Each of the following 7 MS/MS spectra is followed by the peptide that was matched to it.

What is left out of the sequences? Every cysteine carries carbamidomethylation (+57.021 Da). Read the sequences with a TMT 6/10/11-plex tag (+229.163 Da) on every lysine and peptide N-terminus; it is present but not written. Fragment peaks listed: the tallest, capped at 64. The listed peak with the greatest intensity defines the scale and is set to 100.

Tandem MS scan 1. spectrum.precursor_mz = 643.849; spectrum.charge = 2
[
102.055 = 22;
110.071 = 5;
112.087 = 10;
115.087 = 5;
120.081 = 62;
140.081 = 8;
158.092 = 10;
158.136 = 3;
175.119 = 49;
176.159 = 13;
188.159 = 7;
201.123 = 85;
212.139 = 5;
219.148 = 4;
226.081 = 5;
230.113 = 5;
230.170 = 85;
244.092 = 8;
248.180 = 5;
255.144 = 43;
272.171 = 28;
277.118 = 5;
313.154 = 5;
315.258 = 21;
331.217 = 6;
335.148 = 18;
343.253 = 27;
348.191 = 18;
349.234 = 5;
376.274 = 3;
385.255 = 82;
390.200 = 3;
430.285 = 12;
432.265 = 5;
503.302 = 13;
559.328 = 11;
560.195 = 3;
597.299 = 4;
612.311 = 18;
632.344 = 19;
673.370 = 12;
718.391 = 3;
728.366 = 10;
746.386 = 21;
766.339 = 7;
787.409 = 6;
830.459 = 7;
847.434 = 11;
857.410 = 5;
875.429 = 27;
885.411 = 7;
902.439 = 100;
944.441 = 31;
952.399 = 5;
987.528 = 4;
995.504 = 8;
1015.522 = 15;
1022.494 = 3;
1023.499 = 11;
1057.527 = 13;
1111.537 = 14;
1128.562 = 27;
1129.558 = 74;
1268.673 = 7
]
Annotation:
- 175.119: y(1)
- 272.171: y(2)
- 385.255: y(3)
- 728.366: y(6)
- 857.410: y(7)
- 944.441: y(8)
- 343.253: b(1)
- 430.285: b(2)
- 559.328: b(3)
- 673.370: b(4)
- 787.409: b(5)
- 902.439: b(6)
- 1015.522: b(7)
- 158.092: y(1)-NH3
- 255.144: y(2)-NH3
- 597.299: y(5)-NH3
- 885.411: b(6)-NH3
- 315.258: a(1)
- 987.528: a(7)
- 226.081: internal EN-H2O
- 244.092: internal EN
- 102.055: immonium E
- 112.087: immonium R-NH3
- 230.170: cleaved tag
Candidates: {"ISENNDLPR": "near certain, 99%"}

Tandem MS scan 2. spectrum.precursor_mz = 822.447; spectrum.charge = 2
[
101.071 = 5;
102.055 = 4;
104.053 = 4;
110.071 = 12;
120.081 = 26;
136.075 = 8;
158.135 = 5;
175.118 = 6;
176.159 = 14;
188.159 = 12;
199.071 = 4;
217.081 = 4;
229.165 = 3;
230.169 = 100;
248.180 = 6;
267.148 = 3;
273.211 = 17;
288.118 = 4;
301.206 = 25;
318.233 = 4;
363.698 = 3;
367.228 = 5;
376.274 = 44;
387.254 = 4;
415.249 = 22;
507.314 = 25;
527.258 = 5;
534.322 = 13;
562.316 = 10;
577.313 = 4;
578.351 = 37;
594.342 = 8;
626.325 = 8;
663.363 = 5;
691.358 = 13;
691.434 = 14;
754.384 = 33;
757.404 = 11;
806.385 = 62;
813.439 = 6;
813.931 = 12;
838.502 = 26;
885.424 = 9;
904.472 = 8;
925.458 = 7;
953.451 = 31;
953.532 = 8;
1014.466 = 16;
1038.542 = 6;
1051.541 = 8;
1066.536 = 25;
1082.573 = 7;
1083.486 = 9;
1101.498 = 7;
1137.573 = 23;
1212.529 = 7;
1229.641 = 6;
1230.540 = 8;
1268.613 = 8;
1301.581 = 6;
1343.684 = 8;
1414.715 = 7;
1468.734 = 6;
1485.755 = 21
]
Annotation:
- 376.274: y(1)
- 507.314: y(2)
- 578.351: y(3)
- 691.434: y(4)
- 838.502: y(5)
- 953.532: y(6)
- 1082.573: y(7)
- 1229.641: y(8)
- 1343.684: y(9)
- 301.206: b(1)
- 415.249: b(2)
- 562.316: b(3)
- 691.358: b(4)
- 806.385: b(5)
- 953.451: b(6)
- 1066.536: b(7)
- 1137.573: b(8)
- 1268.613: b(9)
- 273.211: a(1)
- 387.254: a(2)
- 534.322: a(3)
- 663.363: a(4)
- 925.458: a(6)
- 1038.542: a(7)
- 813.439: p-H2O^2
- 813.931: p-NH3^2
- 102.055: immonium E
- 104.053: immonium M
- 120.081: immonium F
- 230.169: cleaved tag
Candidates: {"ANFEDFIAMK": "near certain, 99%"}

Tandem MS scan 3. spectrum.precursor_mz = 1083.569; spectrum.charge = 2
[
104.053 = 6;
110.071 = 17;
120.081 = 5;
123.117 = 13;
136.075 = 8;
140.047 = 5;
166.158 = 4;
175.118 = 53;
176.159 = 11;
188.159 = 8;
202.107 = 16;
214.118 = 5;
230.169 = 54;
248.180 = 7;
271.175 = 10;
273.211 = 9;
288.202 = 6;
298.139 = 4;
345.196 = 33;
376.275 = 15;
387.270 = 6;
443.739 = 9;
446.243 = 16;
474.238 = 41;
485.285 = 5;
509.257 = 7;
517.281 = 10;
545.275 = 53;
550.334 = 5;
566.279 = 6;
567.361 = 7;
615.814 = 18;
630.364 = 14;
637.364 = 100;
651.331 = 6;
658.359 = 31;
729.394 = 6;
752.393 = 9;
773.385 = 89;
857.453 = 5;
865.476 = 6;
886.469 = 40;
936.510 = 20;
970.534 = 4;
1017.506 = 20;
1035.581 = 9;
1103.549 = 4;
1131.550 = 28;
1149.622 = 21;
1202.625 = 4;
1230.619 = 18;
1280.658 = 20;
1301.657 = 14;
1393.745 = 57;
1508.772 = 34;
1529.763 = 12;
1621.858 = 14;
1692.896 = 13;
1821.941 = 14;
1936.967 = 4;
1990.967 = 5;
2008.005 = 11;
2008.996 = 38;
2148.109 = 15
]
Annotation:
- 175.118: y(1)
- 288.202: y(2)
- 387.270: y(3)
- 550.334: y(4)
- 637.364: y(5)
- 752.393: y(6)
- 865.476: y(7)
- 936.510: y(8)
- 1035.581: y(9)
- 1149.622: y(10)
- 1280.658: y(11)
- 1393.745: y(12)
- 1508.772: y(13)
- 1621.858: y(14)
- 1692.896: y(15)
- 1821.941: y(16)
- 345.196: b(1)
- 474.238: b(2)
- 545.275: b(3)
- 658.359: b(4)
- 773.385: b(5)
- 886.469: b(6)
- 1017.506: b(7)
- 1131.550: b(8)
- 1230.619: b(9)
- 1301.657: b(10)
- 1529.763: b(12)
- 271.175: y(2)-NH3
- 446.243: a(2)
- 517.281: a(3)
- 630.364: a(4)
- 1202.625: a(9)
- 214.118: internal NV
- 104.053: immonium M
- 136.075: immonium Y
- 230.169: cleaved tag
Candidates: {"DEAIDLMNVALDSYVIR": "near certain, 99%"}

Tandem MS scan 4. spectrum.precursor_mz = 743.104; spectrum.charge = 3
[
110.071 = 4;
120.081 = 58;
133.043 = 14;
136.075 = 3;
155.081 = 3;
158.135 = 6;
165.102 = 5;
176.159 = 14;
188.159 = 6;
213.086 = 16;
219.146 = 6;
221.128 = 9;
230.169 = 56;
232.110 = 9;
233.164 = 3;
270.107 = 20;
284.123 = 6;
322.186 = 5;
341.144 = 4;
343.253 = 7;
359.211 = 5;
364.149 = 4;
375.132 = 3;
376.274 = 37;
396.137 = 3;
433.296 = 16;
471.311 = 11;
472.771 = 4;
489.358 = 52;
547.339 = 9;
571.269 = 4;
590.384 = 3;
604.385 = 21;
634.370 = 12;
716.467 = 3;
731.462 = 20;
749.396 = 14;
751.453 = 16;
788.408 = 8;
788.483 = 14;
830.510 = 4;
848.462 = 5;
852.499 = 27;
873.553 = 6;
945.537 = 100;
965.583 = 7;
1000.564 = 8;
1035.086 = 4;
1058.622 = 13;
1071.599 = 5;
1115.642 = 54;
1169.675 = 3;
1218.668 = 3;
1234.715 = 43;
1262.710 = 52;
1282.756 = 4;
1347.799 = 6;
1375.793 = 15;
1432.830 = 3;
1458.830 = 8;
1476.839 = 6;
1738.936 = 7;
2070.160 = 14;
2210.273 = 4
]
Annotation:
- 376.274: y(1)
- 489.358: y(2)
- 604.385: y(3)
- 751.453: y(4)
- 852.499: y(5)
- 965.583: y(6)
- 1169.675: y(8)
- 1282.756: y(9)
- 359.211: b(1)
- 716.467: b(2)
- 830.510: b(3)
- 945.537: b(4)
- 1058.622: b(5)
- 1115.642: b(6)
- 1262.710: b(7)
- 1375.793: b(8)
- 1476.839: b(9)
- 1738.936: b(11)
- 1458.830: b(9)-H2O
- 1234.715: a(7)
- 1347.799: a(8)
- 364.149: internal TFD
- 120.081: immonium F
- 230.169: cleaved tag
Candidates: {"EKNDLGFITFDLK": "near certain, 99%"}

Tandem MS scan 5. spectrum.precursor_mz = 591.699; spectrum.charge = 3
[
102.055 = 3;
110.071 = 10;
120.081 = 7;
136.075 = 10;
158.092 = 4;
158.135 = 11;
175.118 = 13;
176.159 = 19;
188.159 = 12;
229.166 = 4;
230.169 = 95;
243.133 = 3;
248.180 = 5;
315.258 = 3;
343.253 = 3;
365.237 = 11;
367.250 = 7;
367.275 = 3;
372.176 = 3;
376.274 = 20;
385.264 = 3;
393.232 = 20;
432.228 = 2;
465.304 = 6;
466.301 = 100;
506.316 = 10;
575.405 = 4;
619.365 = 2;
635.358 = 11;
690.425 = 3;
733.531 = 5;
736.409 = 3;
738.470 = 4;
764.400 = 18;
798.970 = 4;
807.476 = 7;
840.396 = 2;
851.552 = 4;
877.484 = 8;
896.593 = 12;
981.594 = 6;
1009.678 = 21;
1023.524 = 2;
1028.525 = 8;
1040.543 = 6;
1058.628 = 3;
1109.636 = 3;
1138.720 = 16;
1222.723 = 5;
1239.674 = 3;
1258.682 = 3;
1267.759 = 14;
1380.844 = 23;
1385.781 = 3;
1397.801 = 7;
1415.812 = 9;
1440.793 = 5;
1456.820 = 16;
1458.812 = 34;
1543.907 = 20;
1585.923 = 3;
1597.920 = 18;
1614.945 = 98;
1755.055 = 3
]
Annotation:
- 376.274: y(1)
- 733.531: y(2)
- 896.593: y(3)
- 1009.678: y(4)
- 1138.720: y(5)
- 1267.759: y(6)
- 1380.844: y(7)
- 393.232: b(1)
- 506.316: b(2)
- 635.358: b(3)
- 764.400: b(4)
- 877.484: b(5)
- 1040.543: b(6)
- 1397.801: b(7)
- 365.237: a(1)
- 736.409: a(4)
- 372.176: internal LEE
- 102.055: immonium E
- 136.075: immonium Y
- 230.169: cleaved tag
Candidates: {"YLEELYKK": "near certain, 99%"}

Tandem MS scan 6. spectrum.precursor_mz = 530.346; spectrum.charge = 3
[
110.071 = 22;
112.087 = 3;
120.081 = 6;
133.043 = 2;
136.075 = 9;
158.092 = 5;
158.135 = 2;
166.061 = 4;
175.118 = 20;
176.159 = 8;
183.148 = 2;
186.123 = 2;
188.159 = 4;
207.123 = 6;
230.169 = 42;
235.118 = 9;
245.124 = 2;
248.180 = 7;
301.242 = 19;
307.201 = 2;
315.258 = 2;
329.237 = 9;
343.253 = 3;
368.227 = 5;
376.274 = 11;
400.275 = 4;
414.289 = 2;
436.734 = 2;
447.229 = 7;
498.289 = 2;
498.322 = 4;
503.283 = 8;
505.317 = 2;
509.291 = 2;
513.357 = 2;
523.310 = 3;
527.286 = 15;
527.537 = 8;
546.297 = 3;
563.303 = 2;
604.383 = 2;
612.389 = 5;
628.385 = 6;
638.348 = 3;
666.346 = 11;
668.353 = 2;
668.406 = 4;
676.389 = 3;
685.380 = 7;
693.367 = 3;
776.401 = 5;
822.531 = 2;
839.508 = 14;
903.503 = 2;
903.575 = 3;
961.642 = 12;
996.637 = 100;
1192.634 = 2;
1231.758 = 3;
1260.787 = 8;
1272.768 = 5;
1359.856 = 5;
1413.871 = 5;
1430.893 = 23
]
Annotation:
- 376.274: y(1)
- 505.317: y(2)
- 604.383: y(3)
- 961.642: y(4)
- 1260.787: y(7)
- 329.237: b(1)
- 400.275: b(2)
- 513.357: b(3)
- 628.385: b(4)
- 301.242: a(1)
- 230.169: cleaved tag
Candidates: {"VAIDKVEK": "very likely, 90%"}

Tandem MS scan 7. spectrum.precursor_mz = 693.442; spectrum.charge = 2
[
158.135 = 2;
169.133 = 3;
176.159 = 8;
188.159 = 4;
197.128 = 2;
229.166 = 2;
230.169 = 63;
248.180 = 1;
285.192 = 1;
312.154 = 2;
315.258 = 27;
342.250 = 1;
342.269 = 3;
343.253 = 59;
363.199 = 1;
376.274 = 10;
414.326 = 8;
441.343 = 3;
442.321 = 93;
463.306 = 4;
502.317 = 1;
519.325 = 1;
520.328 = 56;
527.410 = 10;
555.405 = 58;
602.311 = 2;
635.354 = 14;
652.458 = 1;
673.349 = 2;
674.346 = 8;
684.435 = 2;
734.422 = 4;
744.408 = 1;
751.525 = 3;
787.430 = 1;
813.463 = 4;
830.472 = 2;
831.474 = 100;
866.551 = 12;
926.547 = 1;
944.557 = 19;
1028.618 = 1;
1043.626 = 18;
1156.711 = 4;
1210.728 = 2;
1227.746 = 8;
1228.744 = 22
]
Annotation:
- 376.274: y(1)
- 463.306: y(2)
- 520.328: y(3)
- 635.354: y(4)
- 734.422: y(5)
- 831.474: y(6)
- 944.557: y(7)
- 1043.626: y(8)
- 343.253: b(1)
- 442.321: b(2)
- 555.405: b(3)
- 652.458: b(4)
- 751.525: b(5)
- 866.551: b(6)
- 502.317: y(3)-H2O
- 813.463: y(6)-H2O
- 926.547: y(7)-H2O
- 315.258: a(1)
- 414.326: a(2)
- 527.410: a(3)
- 684.435: p-H2O^2
- 169.133: internal PV-CO
- 197.128: internal PV
- 312.154: internal PVD
- 230.169: cleaved tag
Candidates: {"IVIPVDGSK": "near certain, 99%"}

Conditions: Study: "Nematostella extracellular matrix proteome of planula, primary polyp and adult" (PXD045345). Sample source (organism): Nematostella vectensis. Mesoglea decellularized with N-lauryl-sarcosinate and water washes; proteins solubilized in 1 M DTT at 90 °C, TCA precipitated, SP3 trypsin digestion, TMT10plex labelling pooled as TMT9plex, offline high pH RP fractionation, LC-MS/MS on Q Exactive. Cleaved with trypsin. The peptides were measured on Q Exactive.